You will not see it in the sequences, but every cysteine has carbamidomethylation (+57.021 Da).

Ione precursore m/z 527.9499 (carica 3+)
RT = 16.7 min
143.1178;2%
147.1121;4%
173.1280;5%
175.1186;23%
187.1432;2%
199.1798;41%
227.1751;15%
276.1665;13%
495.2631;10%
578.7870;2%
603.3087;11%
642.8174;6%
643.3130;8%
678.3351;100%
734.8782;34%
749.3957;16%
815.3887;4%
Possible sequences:
1) ILAQQGRPDTPETR (99%)
Mods: none
Chemical formula: C66H112N22O23
Error: +0.5 ppm
Explained intensity: 86%
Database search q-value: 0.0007
Measured neutral mass: 1580.828 Da
Peak annotations: 175.12 -> y1, 199.18 -> a2, 227.18 -> b2, 276.17 -> y2, 578.79 -> y10^2, 603.31 -> y5, 642.82 -> y11^2, 643.31 -> y11^2+i, 678.34 -> y12^2, 734.88 -> y13^2, 815.39 -> y7

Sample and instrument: Protease for the digest: trypsin. Instrument | Q Exactive HF.